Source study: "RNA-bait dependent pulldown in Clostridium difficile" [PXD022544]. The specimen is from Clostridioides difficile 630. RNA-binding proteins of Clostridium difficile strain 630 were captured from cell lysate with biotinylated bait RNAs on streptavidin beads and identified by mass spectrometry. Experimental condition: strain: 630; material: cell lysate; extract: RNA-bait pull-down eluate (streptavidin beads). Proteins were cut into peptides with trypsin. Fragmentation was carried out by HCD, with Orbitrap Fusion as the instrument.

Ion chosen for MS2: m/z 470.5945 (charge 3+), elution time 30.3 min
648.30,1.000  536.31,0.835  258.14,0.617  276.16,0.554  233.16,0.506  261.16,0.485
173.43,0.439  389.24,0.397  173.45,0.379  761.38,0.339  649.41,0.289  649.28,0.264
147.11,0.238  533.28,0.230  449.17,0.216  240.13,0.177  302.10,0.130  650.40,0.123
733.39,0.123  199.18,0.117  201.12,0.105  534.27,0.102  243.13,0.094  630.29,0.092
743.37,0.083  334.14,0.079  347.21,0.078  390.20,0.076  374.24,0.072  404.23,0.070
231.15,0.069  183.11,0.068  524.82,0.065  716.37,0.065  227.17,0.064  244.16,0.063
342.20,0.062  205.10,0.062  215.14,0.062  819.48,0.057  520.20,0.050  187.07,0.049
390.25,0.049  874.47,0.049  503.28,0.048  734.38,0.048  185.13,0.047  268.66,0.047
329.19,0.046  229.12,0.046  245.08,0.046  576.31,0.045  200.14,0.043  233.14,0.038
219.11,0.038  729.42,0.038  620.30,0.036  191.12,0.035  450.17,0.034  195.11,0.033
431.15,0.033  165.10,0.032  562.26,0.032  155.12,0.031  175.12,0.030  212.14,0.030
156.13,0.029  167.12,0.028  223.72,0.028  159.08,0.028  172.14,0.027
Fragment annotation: 147.11 y1 | 159.08 internal GE-CO | 165.10 b3-H2O 2+ | 172.14 a2 | 183.11 b2-NH3 | 187.07 internal GE | 191.12 internal AF-CO | 199.18 internal II-CO | 200.14 b2 | 201.12 internal DI-CO | 205.10 internal FG | 215.14 internal IE-CO | 219.11 internal AF | 227.17 internal II | 229.12 internal DI | 233.16 internal IF-CO | 243.13 internal IE | 245.08 internal ED | 258.14 y2-H2O | 261.16 internal IF | 268.66 y4 2+ | 276.16 y2 | 302.10 internal GED | 329.19 b3-H2O | 334.14 internal FGE | 342.20 internal DII | 347.21 b3 | 374.24 internal IIF | 389.24 y3 | 390.20 internal FIE | 404.23 b4 | 449.17 internal FGED | 503.28 internal IFIE | 533.28 b5 | 536.31 y4 | 620.30 a6 | 630.29 b6-H2O | 648.30 b6 | 733.39 a7 | 743.37 b7-H2O | 761.38 b7 | 874.47 b8
Peptide matches:
1. KAFGEDIIFIEK, probability 99%
Chemical formula: C67H104N14O19; Theoretical neutral mass: 1408.7602 Da; Backbone bonds with an ion: 10 of 11; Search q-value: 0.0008; From protein: Pyruvate carboxylase (pycA, Q18CA4); Protein's organism: Clostridioides difficile; Order taken from the database: K1-A2